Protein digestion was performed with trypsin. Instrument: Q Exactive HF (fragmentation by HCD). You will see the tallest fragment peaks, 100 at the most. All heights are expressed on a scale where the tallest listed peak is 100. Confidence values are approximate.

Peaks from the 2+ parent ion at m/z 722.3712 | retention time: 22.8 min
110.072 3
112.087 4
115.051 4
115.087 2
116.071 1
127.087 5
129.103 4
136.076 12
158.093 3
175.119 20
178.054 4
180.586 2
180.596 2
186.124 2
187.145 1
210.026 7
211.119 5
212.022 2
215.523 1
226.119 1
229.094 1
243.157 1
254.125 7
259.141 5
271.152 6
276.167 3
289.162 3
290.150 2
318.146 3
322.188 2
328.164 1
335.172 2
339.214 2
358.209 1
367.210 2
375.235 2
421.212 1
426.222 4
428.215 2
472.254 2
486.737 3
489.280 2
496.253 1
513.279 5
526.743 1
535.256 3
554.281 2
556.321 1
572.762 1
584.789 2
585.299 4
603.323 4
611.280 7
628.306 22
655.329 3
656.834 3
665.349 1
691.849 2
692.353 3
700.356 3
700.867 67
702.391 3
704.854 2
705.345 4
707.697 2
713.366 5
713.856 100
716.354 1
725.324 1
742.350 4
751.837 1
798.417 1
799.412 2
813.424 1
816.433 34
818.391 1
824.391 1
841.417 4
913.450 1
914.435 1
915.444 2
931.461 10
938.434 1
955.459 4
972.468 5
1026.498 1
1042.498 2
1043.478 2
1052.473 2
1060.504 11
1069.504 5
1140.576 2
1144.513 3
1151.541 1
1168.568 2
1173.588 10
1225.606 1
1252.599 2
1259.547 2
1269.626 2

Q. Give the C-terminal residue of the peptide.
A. R = arginine.

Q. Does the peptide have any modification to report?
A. Yes, the peptide carries carbamylation on the N-terminus.

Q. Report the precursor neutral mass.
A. 1442.728 Da, where the mass equals 2 times (m/z − 1.00728).

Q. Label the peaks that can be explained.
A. 713.856 [p-NH3++] | 816.433 [y7] | 628.306 [b5] | 175.119 [y1] | 1060.504 [y9] | 1173.588 [y10] | 931.461 [y8] | 611.280 [b5-NH3] | 254.125 [b2-NH3] | 271.152 [b2] | 713.366 [p-H2O++] | 259.141 [y2-NH3] | 1069.504 [b9] | 513.279 [b4] | 603.323 [y5] | 955.459 [b8] | 742.350 [b6] | 841.417 [b7] | 112.087 [imm. R-NH3] | 115.051 [b1] | 702.391 [y6] | 656.834 [y11-NH3++] | 158.093 [y1-NH3] | 535.256 [b9++] | 276.167 [y2] | 1052.473 [b9-NH3] | 489.280 [y4] | 1269.626 [b11] | 799.412 [y7-NH3] | 375.235 [y3] | 367.210 [b3-NH3] | 1042.498 [y9-H2O] | 1168.568 [b10] | 472.254 [y4-NH3] | 1252.599 [b11-NH3] | 1140.576 [a10] | 584.789 [b10++] | 1043.478 [y9-NH3] | 938.434 [b8-NH3] | 229.094 [internal-NN] | 358.209 [y3-NH3] | 526.743 [b9-NH3++] | 913.450 [y8-H2O] | 813.424 [a7] | 1151.541 [b10-NH3] | 243.157 [a2] | 824.391 [b7-NH3] | 725.324 [b6-NH3] | 798.417 [y7-H2O] | 914.435 [y8-NH3] | 328.164 [internal-NVN] | 665.349 [y11++] | 496.253 [b4-NH3] | 421.212 [b7++]

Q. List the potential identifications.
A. (carb)-ARIEDNVNNVTR (prob. 85%); other (prob. 15%)

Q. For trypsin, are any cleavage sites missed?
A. Cleavage was missed after R2, for a total of 1.

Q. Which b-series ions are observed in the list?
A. b1, b2, b4, b5, b6, b7, b8, b9, b10 and b11.